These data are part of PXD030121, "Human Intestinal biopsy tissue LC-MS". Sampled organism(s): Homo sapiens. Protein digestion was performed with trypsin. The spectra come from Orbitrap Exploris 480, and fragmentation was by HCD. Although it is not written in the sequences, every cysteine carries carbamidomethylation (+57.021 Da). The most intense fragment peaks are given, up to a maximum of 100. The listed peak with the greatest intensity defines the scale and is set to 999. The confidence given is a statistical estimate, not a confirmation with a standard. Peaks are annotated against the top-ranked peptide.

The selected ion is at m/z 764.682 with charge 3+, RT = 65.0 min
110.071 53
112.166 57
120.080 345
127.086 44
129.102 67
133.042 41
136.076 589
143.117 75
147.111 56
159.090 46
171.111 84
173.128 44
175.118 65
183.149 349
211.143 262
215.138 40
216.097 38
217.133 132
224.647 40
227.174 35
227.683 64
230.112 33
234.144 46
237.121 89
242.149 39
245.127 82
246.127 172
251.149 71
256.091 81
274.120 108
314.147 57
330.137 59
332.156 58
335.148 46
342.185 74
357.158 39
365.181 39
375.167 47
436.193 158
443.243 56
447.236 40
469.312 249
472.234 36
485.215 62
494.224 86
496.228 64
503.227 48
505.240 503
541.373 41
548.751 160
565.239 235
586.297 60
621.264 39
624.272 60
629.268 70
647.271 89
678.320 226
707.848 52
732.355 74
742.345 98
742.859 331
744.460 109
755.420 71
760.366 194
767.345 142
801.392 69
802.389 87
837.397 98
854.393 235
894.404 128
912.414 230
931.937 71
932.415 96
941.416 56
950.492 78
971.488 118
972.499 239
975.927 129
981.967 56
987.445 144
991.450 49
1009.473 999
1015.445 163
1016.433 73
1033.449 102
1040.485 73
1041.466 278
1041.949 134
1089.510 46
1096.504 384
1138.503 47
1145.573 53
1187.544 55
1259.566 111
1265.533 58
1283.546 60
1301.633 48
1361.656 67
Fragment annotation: 175.118 is y_1 +R | 335.148 is y_2 +C | 436.193 is y_3 +T | 565.239 is y_4 +E | 678.320 is y_5 +L | 912.414 is y_7 +FS | 1009.473 is y_8 +P | 505.240 is y_8++ | 1096.504 is y_9 +S | 548.751 is y_9++ | 1259.566 is y_10 +Y | 274.120 is b_2 +CL | 375.167 is b_3 +T | 503.227 is b_4 +Q | 647.271 is b_6 +SG | 760.366 is b_7 +I | 932.415 is b_9 +N[Deamidated]G | 1033.449 is b_10 +T | 1283.546 is b_12 +YS | 894.404 is y_7-H2O | 991.450 is y_8-H2O | 496.228 is y_8-H2O++ | 357.158 is b_3-H2O | 485.215 is b_4-H2O | 629.268 is b_6-H2O | 742.345 is b_7-H2O | 1015.445 is b_10-H2O | 1016.433 is b_10-NH3 | 1265.533 is b_12-H2O | 133.042 is a_1 | 246.127 is a_2 | 143.117 is GI-CO internal | 171.111 is GI internal | 215.138 is LT internal | 216.097 is QS internal | 217.133 is PF-CO internal | 230.112 is TQ internal | 245.127 is PF internal | 120.080 is immonium F | 136.076 is immonium Y
Putative IDs:
* CLTQSGIN[Deamidated]GTYSPFSLETCR [0.95]
PTMs: deamidation on N8
Elemental formula: C96H150N26O35S2
Monoisotopic mass: 2291.0198 Da
Matched intensity: 54%
From protein: Grancalcin (GCA, P28676)
Species: Homo sapiens
Neutral mass: 2291.024 Da